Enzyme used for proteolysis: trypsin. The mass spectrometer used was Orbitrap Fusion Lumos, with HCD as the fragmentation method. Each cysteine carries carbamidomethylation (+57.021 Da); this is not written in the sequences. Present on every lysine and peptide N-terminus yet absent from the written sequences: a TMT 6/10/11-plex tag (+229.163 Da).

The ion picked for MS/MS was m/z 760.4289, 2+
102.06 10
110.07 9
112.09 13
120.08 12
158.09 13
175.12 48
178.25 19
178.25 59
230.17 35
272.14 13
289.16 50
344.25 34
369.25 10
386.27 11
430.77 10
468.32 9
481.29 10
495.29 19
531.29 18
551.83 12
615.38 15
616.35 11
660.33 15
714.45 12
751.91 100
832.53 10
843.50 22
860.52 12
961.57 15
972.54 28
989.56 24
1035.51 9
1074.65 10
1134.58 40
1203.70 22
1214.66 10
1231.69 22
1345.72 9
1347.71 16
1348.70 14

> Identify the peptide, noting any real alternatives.
  RVFVEELENR	high, 99%

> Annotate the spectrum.
175.12 is y1 | 289.16 is y2 | 531.29 is y4 | 660.33 is y5 | 1035.51 is y8 | 1134.58 is y9 | 386.27 is b1 | 860.52 is b5 | 430.77 is b5(2+) | 989.56 is b6 | 495.29 is b6(2+) | 551.83 is b7(2+) | 1231.69 is b8 | 616.35 is b8(2+) | 158.09 is y1-NH3 | 272.14 is y2-NH3 | 468.32 is b2-NH3 | 615.38 is b3-NH3 | 714.45 is b4-NH3 | 843.50 is b5-NH3 | 972.54 is b6-NH3 | 1214.66 is b8-NH3 | 832.53 is a5 | 961.57 is a6 | 1203.70 is a8 | 751.91 is precursor-NH3(2+) | 102.06 is E immonium | 112.09 is R-NH3 immonium | 120.08 is F immonium | 230.17 is whole tag